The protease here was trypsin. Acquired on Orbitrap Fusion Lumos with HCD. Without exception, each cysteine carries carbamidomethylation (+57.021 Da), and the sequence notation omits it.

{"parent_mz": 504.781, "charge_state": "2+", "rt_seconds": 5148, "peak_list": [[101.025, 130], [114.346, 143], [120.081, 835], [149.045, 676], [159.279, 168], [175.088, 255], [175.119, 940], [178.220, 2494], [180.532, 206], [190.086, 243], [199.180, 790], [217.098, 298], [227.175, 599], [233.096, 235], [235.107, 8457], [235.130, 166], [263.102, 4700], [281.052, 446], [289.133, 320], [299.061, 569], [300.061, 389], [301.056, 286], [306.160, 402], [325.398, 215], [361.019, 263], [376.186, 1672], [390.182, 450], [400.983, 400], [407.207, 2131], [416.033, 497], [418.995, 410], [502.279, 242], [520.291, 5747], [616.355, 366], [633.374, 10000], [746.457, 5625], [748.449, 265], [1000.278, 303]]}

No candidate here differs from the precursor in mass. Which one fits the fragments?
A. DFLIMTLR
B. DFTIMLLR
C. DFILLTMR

Candidate C: DFILLTMR.

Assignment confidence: confident
Peak assignments: {"y5": 633.37, "a2": 235.11, "y4": 520.29, "y6": 746.46, "b2": 263.10, "y3": 407.21, "b3": 376.19, "y1": 175.12, "F immonium": 120.08, "int. IL-CO": 199.18, "int. IL": 227.18, "y3-NH3": 390.18, "y2": 306.16, "y2-NH3": 289.13, "y4-H2O": 502.28, "int. TM": 233.10}